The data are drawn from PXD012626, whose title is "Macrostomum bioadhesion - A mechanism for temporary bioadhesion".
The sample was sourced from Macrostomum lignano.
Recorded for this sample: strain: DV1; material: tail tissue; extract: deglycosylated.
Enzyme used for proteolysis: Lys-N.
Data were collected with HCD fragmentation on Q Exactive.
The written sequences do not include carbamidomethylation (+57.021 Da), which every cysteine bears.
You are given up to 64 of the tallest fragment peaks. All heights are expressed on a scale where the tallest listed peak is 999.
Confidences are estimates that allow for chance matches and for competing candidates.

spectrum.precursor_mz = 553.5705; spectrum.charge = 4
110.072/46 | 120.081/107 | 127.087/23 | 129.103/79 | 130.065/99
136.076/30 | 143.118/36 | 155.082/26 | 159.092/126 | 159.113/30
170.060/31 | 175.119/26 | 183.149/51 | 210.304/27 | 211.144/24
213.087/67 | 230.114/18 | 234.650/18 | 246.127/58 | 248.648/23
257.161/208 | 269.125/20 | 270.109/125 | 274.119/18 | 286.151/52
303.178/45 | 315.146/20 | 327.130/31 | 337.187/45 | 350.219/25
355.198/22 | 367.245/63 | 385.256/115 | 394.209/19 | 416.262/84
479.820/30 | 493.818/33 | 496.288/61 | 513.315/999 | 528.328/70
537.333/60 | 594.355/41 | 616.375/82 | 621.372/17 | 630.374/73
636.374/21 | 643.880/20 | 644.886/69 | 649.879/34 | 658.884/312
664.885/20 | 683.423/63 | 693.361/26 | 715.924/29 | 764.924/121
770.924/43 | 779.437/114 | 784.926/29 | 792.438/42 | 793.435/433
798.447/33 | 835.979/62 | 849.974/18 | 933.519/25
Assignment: KRSRLVFVSWGPDGIPIRQ, secure
Formula: C101H163N31O25 | Theoretical neutral mass: 2210.2436 Da | Precursor error: +4.2 ppm | Explained intensity: 70% | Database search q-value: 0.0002 | Measured neutral mass: 2210.253 Da
Explained peaks: {"120.081": "Imm-F", "127.087": "int GP-CO", "155.082": "int GP", "159.092": "Imm-W", "183.149": "int IP-CO", "211.144": "int IP", "213.087": "int PD", "248.648": "y4-NH3++", "257.161": "y4++", "270.109": "int GPD", "274.119": "int SW", "286.151": "y2-NH3+", "303.178": "y2+", "327.130": "int GPDG", "367.245": "int PIR", "416.262": "y3+", "493.818": "b8++", "496.288": "y4-NH3+", "513.315": "y4+", "537.333": "b9++", "621.372": "b10-H2O++", "630.374": "b10++", "649.879": "b11-H2O++", "658.884": "b11++", "683.423": "y6+", "764.924": "b13++", "784.926": "b14-NH3++", "793.435": "b14++", "798.447": "y7+", "849.974": "b15++"}